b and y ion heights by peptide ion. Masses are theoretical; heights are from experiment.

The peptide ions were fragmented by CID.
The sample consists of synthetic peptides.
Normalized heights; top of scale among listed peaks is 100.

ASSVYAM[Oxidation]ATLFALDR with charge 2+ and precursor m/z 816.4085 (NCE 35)
246.108	1	b3
290.146	12	y2
345.177	4	b4
403.230	25	y3
418.237	1	y7++
474.267	55	y4
508.240	6	b5
527.273	1	y9++
562.792	2	y10++
579.277	6	b6
621.336	100	y5
644.324	14	y11++
693.858	12	y12++
726.313	8	b7
734.420	39	y6
737.374	11	y13++
780.890	3	y14++
797.350	9	b8
835.467	50	y7
898.398	7	b9
906.504	51	y8
1011.482	16	b10
1053.540	55	y9
1124.577	73	y10
1158.550	14	b11
1229.587	8	b12
1287.640	61	y11
1342.671	9	b13
1386.709	2	y12
1457.698	5	b14
1473.741	1	y13

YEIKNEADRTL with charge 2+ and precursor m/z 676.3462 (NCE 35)
233.150	1	y2
288.161	1	y5++
293.113	33	b2
389.193	27	b6++
389.251	27	y3
406.197	8	b3
409.704	1	y7++
473.751	25	y8++
482.225	1	b8++
504.278	9	y4
530.293	100	y9++
534.292	3	b4
560.275	17	b9++
575.315	25	y5
594.815	6	y10++
610.799	17	b10++
648.335	10	b5
704.357	21	y6
777.378	7	b6
818.400	95	y7
848.415	2	b7
946.495	32	y8
963.442	14	b8
1059.579	13	y9
1119.543	1	b9
1188.622	1	y10
1220.591	1	b10

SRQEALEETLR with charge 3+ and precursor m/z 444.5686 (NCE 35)
175.119	10	y1
195.129	1	y3++
244.140	8	b2
251.124	2	b4++
259.650	4	y4++
286.643	14	b5++
288.203	11	y2
324.172	23	y5++
343.185	85	b6++
372.199	6	b3
380.714	28	y6++
389.251	27	y3
407.706	100	b7++
416.232	5	y7++
472.228	24	b8++
480.753	1	y8++
501.242	9	b4
518.293	62	y4
522.751	9	b9++
544.783	11	y9++
572.279	38	b5
579.293	5	b10++
622.833	1	y10++
647.336	62	y5
685.363	28	b6
760.420	9	y6
814.405	5	b7
831.457	1	y7
943.448	1	b8
960.500	1	y8
1088.558	1	y9

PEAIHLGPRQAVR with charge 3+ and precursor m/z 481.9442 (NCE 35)
173.116	1	y3++
175.119	2	y1
227.103	11	b2
237.145	1	y4++
274.187	1	y2
274.645	1	b5++
298.140	6	b3
331.187	1	b6++
345.224	1	y3
359.698	1	b7++
363.722	1	y6++
392.233	8	y7++
411.224	2	b4
448.775	7	y8++
473.283	7	y4
486.275	1	b9++
517.304	23	y9++
548.283	2	b5
550.304	1	b10++
573.846	17	y10++
585.823	1	b11++
609.365	100	y11++
635.357	3	b12++
661.367	2	b6
673.886	39	y12++
718.388	1	b7
726.437	1	y6
783.458	1	y7
815.441	1	b8
896.542	1	y8
1170.638	1	b11

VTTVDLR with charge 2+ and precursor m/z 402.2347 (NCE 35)
175.119	1	y1
201.123	34	b2
251.653	1	y4++
288.203	26	y2
302.171	7	b3
302.177	7	y5++
352.701	2	y6++
502.298	11	y4
516.266	10	b5
603.346	100	y5
629.350	1	b6
704.394	7	y6

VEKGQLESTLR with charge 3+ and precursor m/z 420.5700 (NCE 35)
144.605	1	y2++
175.119	4	y1
179.110	1	b3++
195.129	2	y3++
229.118	18	b2
238.645	4	y4++
271.650	1	b5++
288.203	8	y2
303.166	2	y5++
328.192	16	b6++
357.213	3	b3
359.708	7	y6++
389.251	14	y3
392.714	33	b7++
423.738	1	y7++
436.230	3	b8++
452.248	1	y8++
476.283	100	y4
486.753	1	b9++
516.296	66	y9++
542.293	11	b5
543.295	4	b10++
580.817	96	y10++
605.325	28	y5
655.377	12	b6
718.409	3	y6
784.420	3	b7
846.468	1	y7
871.452	1	b8
903.489	1	y8
972.500	1	b9